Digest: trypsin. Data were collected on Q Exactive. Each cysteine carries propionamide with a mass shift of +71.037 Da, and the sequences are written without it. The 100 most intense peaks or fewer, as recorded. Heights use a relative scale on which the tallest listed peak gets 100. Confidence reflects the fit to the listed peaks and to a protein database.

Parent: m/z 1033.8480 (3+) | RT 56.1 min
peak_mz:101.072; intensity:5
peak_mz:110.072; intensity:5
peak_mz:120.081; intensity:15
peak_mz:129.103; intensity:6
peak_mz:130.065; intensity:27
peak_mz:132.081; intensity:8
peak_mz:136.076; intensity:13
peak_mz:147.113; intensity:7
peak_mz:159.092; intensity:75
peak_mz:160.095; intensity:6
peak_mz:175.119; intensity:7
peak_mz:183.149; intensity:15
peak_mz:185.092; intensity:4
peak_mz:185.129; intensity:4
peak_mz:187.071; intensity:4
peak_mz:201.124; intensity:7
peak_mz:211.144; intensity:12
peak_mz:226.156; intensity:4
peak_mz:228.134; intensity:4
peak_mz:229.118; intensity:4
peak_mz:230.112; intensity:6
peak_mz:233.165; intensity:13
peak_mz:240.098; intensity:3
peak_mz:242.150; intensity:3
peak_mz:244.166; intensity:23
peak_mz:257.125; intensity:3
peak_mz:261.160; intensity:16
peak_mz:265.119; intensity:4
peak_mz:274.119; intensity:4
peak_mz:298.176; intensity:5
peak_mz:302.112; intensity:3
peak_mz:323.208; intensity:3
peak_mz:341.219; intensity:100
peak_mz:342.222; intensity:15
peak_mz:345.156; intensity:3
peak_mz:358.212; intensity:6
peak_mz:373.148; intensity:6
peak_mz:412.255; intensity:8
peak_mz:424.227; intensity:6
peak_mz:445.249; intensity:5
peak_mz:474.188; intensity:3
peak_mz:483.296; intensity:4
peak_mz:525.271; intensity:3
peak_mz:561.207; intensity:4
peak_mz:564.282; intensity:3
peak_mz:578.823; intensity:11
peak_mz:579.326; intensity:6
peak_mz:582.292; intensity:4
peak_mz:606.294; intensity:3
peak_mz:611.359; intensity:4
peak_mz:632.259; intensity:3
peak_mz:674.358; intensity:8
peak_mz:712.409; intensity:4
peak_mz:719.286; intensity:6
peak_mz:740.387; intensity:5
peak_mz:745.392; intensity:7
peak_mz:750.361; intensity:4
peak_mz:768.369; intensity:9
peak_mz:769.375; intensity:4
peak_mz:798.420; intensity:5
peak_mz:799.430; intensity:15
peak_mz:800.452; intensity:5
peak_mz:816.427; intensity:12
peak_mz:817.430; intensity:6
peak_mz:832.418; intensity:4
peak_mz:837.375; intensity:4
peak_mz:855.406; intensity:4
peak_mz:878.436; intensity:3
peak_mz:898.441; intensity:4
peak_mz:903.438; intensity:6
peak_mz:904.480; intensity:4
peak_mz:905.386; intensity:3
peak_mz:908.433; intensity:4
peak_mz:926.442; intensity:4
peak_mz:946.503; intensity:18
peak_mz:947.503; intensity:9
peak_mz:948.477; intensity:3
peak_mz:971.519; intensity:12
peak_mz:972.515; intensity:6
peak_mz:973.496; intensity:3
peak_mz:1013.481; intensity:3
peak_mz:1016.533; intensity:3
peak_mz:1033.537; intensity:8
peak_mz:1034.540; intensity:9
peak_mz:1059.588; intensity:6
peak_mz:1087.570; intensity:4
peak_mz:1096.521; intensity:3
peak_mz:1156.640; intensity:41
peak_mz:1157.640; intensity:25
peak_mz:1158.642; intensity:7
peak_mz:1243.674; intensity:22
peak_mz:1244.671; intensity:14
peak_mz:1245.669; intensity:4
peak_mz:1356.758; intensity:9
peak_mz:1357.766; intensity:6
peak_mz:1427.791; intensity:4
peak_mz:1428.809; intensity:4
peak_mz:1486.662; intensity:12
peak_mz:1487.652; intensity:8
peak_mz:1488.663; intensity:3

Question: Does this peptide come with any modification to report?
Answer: No, nothing to report.

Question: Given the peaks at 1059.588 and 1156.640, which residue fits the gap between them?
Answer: Observed difference: 97.052. Matching residue: proline (P). Residue mass: 97.053.

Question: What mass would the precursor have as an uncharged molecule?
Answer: 3098.522 Da. Working: subtract the proton mass 1.00728 from the m/z, then multiply by 3.

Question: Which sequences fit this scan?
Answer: LFYTGWSASTGEADWALSPLFSTQAAPPK, probability 0.99

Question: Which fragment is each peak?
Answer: 101.072 -> imm(Q) | 120.081 -> imm(F) | 129.103 -> y1-H2O | 136.076 -> imm(Y) | 147.113 -> y1 | 159.092 -> imm(W) | 160.095 -> imm(W)+i | 183.149 -> PL-CO internal | 185.092 -> SP internal | 185.129 -> AL internal | 187.071 -> GE internal | 201.124 -> LS internal | 211.144 -> PL internal | 226.156 -> y2-H2O | 230.112 -> TQ internal | 233.165 -> a2 | 242.150 -> y5²⁺ | 244.166 -> y2 | 261.160 -> b2 | 265.119 -> YT internal | 274.119 -> WS internal | 298.176 -> LSP internal | 302.112 -> DW internal | 323.208 -> y3-H2O | 341.219 -> y3 | 342.222 -> y3+i | 345.156 -> TGW internal | 358.212 -> PLF internal | 412.255 -> y4 | 424.227 -> b3 | 445.249 -> SPLF internal | 483.296 -> y5 | 525.271 -> b4 | 564.282 -> b5-H2O | 578.823 -> y11²⁺ | 579.326 -> y11²⁺+i | 582.292 -> b5 | 611.359 -> y6 | 712.409 -> y7 | 750.361 -> b6-H2O | 768.369 -> b6 | 769.375 -> b6+i | 799.430 -> y8 | 855.406 -> b7 | 898.441 -> a8 | 908.433 -> b8-H2O | 926.442 -> b8 | 946.503 -> y9 | 947.503 -> y9+i | 1013.481 -> b9 | 1059.588 -> y10 | 1096.521 -> b10-H2O | 1156.640 -> y11 | 1157.640 -> y11+i | 1158.642 -> y11+2i | 1243.674 -> y12 | 1244.671 -> y12+i | 1245.669 -> y12+2i | 1356.758 -> y13 | 1357.766 -> y13+i | 1427.791 -> y14 | 1486.662 -> b14

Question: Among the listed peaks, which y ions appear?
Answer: y1, y2, y3, y4, y5, y6, y7, y8, y9, y10, y11, y12, y13 and y14.